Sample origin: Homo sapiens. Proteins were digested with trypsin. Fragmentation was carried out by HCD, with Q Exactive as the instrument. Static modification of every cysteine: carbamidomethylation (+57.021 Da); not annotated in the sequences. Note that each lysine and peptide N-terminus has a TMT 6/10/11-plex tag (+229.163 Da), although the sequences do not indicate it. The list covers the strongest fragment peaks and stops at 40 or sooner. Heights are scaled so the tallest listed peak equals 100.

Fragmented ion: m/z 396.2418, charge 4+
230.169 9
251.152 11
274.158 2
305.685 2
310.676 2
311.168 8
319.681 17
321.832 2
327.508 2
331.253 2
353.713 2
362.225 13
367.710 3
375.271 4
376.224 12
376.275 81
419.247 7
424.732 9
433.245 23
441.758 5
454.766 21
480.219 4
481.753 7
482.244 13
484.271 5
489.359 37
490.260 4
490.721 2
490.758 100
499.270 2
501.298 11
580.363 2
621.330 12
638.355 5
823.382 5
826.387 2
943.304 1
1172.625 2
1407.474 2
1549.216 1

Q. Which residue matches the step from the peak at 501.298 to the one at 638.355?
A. The spacing of 137.057 matches histidine (H), whose residue mass is 137.059.

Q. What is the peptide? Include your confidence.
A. RDHINDIIK
P(correct): 99%

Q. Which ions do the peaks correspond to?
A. 230.169 tag ion | 251.152 b2(2+) | 310.676 b3-H2O(2+) | 311.168 b3-NH3(2+) | 319.681 b3(2+) | 327.508 b6(3+) | 367.710 b4-NH3(2+) | 376.224 b4(2+) | 376.275 y1 | 424.732 b5-NH3(2+) | 433.245 b5(2+) | 480.219 internal-DHIN | 481.753 b6-H2O(2+) | 482.244 b6-NH3(2+) | 484.271 b2-NH3 | 489.359 y2 | 490.758 b6(2+) | 501.298 b2 | 621.330 b3-NH3 | 638.355 b3

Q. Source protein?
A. Ras GTPase-activating-like protein IQGAP1 (IQGAP1, P46940), residues 833 to 841.

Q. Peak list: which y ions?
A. y1 and y2.

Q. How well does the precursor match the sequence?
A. Against the calculated m/z of 396.2424, the error is -1.5 ppm.